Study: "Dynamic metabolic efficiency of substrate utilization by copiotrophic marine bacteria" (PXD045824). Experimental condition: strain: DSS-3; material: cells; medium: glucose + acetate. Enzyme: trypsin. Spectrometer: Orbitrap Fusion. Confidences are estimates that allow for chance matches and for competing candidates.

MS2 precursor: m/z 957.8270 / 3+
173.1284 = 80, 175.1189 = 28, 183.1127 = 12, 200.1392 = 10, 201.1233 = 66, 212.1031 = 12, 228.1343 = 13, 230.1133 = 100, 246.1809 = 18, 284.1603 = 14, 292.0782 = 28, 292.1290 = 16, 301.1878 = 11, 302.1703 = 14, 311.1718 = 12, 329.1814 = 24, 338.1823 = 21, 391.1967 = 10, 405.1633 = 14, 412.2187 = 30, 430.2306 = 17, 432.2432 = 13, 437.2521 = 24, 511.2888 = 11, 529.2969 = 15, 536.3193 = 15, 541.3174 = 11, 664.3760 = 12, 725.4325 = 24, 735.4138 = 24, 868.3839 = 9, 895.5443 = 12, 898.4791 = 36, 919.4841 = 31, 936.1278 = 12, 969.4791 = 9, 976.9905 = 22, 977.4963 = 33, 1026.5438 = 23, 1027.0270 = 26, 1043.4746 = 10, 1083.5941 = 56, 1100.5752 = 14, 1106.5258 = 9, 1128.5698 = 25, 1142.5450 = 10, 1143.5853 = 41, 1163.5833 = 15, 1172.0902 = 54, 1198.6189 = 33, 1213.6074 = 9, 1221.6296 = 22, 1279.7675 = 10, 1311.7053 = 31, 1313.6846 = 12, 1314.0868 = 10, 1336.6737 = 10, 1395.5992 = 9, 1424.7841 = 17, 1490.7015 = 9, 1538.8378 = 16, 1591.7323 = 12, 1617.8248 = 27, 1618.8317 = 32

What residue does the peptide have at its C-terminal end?
R, that is, arginine.

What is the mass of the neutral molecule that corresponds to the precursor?
Take the m/z, subtract 1.00728, multiply what remains by 3, and you get 2870.459 Da.

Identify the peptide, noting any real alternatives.
1. TVTQVSGFVDGNQNLLDGKYAQVVYR [0.99]

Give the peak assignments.
a(2) 173.1284
y(1) 175.1189
b(2)-18 183.1127
int. QV-28 200.1392
b(2) 201.1233
int. TQ-18 212.1031
int. QV 228.1343
int. TQ 230.1133
b(3)-18 284.1603
int. SGF 292.1290
b(3) 302.1703
int. VTQ-18 311.1718
int. VTQ 329.1814
y(2) 338.1823
int. VSGF 391.1967
b(4)-18 412.2187
b(4) 430.2306
y(3) 437.2521
b(5)-18 511.2888
b(5) 529.2969
y(4) 536.3193
y(5) 664.3760
y(6) 735.4138
y(7) 898.4791
b(9) 919.4841
y(17)^2 976.9905
y(17)^2 13C 977.4963
y(9) 1083.5941
y(20)^2 1128.5698
y(21)-17^2 1163.5833
y(21)^2 1172.0902
y(10) 1198.6189
y(22)^2 1221.6296
y(11) 1311.7053
y(12) 1424.7841
y(13) 1538.8378

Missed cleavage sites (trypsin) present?
missed=1; after K19.

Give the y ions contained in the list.
y1, y2, y3, y4, y5, y6, y7, y9, y10, y11, y12, y13, y17, y20, y21 and y22.